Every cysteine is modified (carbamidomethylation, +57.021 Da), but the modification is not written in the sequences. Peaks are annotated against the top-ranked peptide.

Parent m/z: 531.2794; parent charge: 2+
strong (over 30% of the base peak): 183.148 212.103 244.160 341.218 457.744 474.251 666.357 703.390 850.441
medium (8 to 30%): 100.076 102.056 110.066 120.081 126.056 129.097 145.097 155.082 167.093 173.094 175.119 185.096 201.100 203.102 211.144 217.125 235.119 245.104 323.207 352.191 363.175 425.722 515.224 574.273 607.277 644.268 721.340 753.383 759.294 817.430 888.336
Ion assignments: 120.081 -> imm F; 323.207 -> y3-H2O; 341.218 -> y3; 363.175 -> int(PHQ); 457.744 -> y8++; 574.273 -> int(PNPHQ); 703.390 -> y6; 721.340 -> b6; 817.430 -> y7
Best match: FPNPHQPPK [99%]
Modifications: none; Intensity explained: 26%; Cleavages seen: 4 of 8; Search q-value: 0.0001; Species: Homo sapiens; Measured neutral mass: 1060.544 Da; Residues the ladder does not order: P4-Q6, P7-K9

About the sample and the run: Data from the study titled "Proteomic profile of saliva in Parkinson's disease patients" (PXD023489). The specimen is from Homo sapiens. The sample: material: saliva. Digestion was done with trypsin. Acquisition instrument: Q Exactive.